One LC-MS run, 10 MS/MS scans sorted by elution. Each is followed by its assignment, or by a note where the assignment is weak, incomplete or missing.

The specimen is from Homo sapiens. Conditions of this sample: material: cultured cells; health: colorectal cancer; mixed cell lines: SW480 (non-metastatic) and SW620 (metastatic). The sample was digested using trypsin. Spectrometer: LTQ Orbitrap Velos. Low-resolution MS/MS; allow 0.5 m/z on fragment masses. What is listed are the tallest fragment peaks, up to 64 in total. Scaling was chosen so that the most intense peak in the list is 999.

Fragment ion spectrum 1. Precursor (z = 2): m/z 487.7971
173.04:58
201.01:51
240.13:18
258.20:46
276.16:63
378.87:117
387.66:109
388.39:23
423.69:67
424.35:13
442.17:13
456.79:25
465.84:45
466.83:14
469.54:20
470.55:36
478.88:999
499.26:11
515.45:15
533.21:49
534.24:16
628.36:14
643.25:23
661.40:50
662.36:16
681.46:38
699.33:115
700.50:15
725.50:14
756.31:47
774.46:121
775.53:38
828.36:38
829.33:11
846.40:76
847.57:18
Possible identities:
* TVIKKEEK (confidence 0.75)
Fragment matches:
| m/z | ion |
|---|---|
| 173.04 | a2 |
| 201.01 | b2 |
| 276.16 | y2 |
| 378.87 | y6-H2O^2+ |
| 387.66 | y6^2+ |
| 478.88 | parent-H2O^2+ |
| 533.21 | y4 |
| 534.24 | y4 isotope |
| 643.25 | y5-H2O |
| 661.40 | y5 |
| 662.36 | y5 isotope |
| 681.46 | b6-H2O |
| 699.33 | b6 |
| 700.50 | b6 isotope |
| 756.31 | y6-H2O |
| 774.46 | y6 |
| 775.53 | y6 isotope |
| 828.36 | b7 |
| 829.33 | b7 isotope |

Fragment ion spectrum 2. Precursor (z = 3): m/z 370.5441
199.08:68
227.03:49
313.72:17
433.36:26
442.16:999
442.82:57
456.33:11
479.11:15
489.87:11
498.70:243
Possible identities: none found

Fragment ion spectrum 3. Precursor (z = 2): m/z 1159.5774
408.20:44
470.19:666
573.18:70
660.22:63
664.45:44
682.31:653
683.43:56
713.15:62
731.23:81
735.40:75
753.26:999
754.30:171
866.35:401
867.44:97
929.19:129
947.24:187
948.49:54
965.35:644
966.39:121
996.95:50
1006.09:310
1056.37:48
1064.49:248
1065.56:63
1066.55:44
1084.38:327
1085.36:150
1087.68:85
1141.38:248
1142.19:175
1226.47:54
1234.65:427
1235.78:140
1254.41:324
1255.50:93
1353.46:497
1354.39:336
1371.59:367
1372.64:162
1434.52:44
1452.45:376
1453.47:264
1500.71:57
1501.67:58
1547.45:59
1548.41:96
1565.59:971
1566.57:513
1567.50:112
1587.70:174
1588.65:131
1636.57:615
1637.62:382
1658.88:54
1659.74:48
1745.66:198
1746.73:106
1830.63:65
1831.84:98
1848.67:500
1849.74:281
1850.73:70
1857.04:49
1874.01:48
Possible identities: no confident match

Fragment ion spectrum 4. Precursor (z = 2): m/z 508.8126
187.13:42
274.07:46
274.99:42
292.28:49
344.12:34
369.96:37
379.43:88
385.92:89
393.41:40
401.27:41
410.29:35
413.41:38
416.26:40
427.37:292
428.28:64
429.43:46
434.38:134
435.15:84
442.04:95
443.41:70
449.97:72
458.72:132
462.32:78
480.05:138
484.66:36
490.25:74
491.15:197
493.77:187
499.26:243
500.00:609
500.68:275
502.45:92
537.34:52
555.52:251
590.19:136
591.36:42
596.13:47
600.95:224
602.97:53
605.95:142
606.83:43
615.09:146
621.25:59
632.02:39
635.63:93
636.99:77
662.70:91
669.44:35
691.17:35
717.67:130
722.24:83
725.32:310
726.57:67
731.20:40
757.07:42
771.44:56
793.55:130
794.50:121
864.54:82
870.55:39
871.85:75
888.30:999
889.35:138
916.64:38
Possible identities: no confident match

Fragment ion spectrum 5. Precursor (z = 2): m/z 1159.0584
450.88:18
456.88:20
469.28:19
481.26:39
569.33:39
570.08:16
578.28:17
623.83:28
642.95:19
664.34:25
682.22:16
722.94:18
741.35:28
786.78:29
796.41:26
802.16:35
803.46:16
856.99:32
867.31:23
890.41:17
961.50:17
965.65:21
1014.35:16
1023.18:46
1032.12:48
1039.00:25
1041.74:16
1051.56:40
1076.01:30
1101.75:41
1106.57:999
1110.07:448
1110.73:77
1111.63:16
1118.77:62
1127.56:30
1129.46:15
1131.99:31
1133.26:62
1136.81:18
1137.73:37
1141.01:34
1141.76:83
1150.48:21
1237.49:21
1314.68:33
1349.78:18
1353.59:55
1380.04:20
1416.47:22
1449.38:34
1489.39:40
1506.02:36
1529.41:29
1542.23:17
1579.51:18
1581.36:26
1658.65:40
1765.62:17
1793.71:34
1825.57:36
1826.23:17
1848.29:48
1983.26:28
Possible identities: unknown

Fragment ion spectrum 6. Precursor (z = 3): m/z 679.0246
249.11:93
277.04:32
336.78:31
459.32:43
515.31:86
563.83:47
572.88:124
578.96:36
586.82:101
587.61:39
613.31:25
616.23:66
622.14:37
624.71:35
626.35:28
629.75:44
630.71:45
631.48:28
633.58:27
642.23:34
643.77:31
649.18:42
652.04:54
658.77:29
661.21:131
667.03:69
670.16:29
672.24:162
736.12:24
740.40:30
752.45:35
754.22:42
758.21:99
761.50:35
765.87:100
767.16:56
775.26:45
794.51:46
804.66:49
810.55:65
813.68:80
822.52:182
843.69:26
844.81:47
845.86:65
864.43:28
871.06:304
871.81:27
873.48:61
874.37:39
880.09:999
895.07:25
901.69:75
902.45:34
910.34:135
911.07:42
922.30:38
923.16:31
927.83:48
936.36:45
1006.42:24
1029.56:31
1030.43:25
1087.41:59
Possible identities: unassigned

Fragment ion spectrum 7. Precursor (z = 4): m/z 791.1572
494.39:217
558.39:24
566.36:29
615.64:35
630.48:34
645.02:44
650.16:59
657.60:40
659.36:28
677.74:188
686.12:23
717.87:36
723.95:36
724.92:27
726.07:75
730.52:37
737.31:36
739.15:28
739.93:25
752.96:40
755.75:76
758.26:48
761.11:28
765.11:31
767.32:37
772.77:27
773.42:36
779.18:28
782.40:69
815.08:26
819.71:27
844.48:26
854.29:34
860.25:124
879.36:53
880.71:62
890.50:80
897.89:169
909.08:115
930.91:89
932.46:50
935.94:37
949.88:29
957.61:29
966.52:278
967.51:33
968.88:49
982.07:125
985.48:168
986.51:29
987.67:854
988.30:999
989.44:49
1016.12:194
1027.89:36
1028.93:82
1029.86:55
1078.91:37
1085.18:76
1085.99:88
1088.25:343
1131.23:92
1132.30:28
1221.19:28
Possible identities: none found

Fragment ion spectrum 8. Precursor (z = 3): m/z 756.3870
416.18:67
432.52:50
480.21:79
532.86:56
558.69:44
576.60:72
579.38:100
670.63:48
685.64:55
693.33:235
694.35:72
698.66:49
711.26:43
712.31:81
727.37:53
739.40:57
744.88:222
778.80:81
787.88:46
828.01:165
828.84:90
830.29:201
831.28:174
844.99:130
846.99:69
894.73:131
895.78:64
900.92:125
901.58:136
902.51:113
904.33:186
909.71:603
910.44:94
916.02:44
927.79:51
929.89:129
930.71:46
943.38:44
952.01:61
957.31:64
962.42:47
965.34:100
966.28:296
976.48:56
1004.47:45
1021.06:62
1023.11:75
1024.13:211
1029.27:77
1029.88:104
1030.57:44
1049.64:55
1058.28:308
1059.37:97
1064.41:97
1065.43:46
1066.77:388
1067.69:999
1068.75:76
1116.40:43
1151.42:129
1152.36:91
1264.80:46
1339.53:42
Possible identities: unknown

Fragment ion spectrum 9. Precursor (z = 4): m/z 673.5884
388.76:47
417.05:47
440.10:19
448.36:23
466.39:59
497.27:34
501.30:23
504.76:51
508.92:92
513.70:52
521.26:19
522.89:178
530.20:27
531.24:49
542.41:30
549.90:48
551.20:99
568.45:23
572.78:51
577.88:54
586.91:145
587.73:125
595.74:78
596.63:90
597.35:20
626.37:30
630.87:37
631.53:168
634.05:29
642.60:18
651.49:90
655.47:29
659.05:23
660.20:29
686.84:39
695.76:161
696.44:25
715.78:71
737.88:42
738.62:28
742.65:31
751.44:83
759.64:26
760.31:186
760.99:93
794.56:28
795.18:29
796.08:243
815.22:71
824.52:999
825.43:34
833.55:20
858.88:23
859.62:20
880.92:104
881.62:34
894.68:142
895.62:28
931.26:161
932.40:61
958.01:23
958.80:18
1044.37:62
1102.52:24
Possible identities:
* VDSC(cam)ASM(ox)YSRSIQGHHVC(cam)LLVKK (confidence 0.60)
Fragment matches:
| m/z | ion |
|---|---|
| 630.87 | b11^2+ |
| 751.44 | b13^2+ |
| 760.31 | y6 or y13^2+ |
| 859.62 | y7 |
| 881.62 | y15^2+ |

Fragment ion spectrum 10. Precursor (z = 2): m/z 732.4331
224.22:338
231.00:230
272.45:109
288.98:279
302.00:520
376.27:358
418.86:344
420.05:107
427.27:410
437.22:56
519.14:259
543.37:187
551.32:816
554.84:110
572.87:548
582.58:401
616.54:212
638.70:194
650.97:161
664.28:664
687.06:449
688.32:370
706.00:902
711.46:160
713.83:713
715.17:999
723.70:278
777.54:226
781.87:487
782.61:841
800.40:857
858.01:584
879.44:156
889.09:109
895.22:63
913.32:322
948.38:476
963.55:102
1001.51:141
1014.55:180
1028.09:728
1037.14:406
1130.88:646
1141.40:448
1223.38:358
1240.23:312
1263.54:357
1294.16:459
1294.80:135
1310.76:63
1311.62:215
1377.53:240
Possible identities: unassigned